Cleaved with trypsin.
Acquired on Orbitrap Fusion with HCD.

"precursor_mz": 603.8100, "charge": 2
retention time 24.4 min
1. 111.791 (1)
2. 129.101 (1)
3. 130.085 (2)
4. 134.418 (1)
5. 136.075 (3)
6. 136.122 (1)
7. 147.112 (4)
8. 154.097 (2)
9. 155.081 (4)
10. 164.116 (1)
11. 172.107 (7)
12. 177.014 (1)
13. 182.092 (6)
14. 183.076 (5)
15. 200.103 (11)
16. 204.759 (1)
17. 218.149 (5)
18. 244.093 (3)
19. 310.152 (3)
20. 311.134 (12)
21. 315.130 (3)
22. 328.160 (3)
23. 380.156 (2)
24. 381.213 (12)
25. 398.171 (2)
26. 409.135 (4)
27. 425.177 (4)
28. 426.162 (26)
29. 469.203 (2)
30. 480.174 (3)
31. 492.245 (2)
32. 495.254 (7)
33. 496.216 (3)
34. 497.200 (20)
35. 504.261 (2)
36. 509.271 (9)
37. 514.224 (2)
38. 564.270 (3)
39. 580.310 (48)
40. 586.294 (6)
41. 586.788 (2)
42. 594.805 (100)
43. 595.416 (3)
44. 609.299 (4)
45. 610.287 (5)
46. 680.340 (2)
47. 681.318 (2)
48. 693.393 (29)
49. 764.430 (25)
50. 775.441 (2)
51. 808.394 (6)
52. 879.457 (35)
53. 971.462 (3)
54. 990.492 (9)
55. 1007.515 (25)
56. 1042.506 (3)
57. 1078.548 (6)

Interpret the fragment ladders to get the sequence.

Taking the precursor at m/z 603.8100 with its charge of 2+, we get a neutral mass of 1205.605 Da.

With water plus a proton (19.018) as the starting point, the y ladder from the C-terminus reads:
y1 147.112: +128.094 = K
y2 218.149: +71.037 = A
y3 381.213: +163.064 = Y
y4 509.271: +128.058 = Q
y5 580.310: +71.039 = A
y6 693.393: +113.083 = L/I
y7 764.430: +71.037 = A
y8 879.457: +115.027 = D
y9 1007.515: +128.058 = Q
y10 1078.548: +71.033 = A
Final y -> MH+: 128.06 = Q

b series, N-terminal end first, starting from the mass of a proton (1.007):
b2 200.103: +199.096 = possibly A + Q
b3 328.160: +128.057 = Q
b ion 514.224: +186.064 = possibly W, or A + D, or E + G

The matched peptide is QAQDAIAQYAK, calculated mass 1205.604 Da. The steps do not tell L from I, so the letters chosen there are not shown by the ladders.

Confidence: 99%
Assignments:
| m/z | ion |
|---|---|
| 147.112 | y1 |
| 218.149 | y2 |
| 381.213 | y3 |
| 509.271 | y4 |
| 580.310 | y5 |
| 693.393 | y6 |
| 764.430 | y7 |
| 879.457 | y8 |
| 1007.515 | y9 |
| 504.261 | y9²⁺ |
| 1078.548 | y10 |
| 200.103 | b2 |
| 328.160 | b3 |
| 514.224 | b5 |
| 129.101 | y1-H2O |
| 130.085 | y1-NH3 |
| 492.245 | y4-NH3 |
| 990.492 | y9-NH3 |
| 495.254 | y9-H2O²⁺ |
| 182.092 | b2-H2O |
| 183.076 | b2-NH3 |
| 310.152 | b3-H2O |
| 311.134 | b3-NH3 |
| 425.177 | b4-H2O |
| 426.162 | b4-NH3 |
| 496.216 | b5-H2O |
| 497.200 | b5-NH3 |
| 609.299 | b6-H2O |
| 610.287 | b6-NH3 |
| 680.340 | b7-H2O |
| 681.318 | b7-NH3 |
| 808.394 | b8-H2O |
| 971.462 | b9-H2O |
| 172.107 | a2 |
| 594.805 | precursor-H2O²⁺ |
| 244.093 | int QD |
| 315.130 | int AQD |
| 136.075 | imm(Y) |